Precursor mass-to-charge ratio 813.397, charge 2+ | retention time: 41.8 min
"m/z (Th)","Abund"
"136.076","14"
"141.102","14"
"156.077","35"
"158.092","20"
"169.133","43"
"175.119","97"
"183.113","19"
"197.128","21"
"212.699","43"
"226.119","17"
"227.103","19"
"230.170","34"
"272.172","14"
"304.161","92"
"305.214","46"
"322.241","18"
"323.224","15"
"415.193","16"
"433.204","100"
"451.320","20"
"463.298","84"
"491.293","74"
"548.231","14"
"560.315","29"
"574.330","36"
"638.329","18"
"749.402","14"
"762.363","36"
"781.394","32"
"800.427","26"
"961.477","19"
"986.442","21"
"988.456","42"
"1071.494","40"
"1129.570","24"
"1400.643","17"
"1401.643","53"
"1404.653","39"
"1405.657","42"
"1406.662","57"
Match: [+304.2071]-WM[+15.9949]PEITDEER (0.99)
Mods: a TMTpro tag on the N-terminus and oxidation on M2 | Chemical formula: C64[13C]7H109N15[15N]2O24S | Explained intensity: 56% | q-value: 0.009 | Protein match: Afamin (Afm, P36953) | Species: Rattus norvegicus | Neutral mass: 1624.779 Da
Annotation: 433.204 (y3) | 175.119 (y1) | 304.161 (y2) | 463.298 (a1) | 491.293 (b1) | 305.214 (tag ion) | 988.456 (y8) | 1071.494 (y9-CH4SO) | 762.363 (y6) | 574.330 (b2-CH4SO) | 781.394 (precursor-CH4SO^2+) | 800.427 (b4-CH4SO) | 158.092 (y1-NH3) | 227.103 (internal PE) | 638.329 (b2) | 415.193 (y3-H2O) | 548.231 (y4)

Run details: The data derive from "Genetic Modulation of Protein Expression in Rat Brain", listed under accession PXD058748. The sample under study is from Rattus norvegicus. Experimental condition: material: whole brain. The proteins had been digested by trypsin. Acquisition: HCD on Orbitrap Fusion.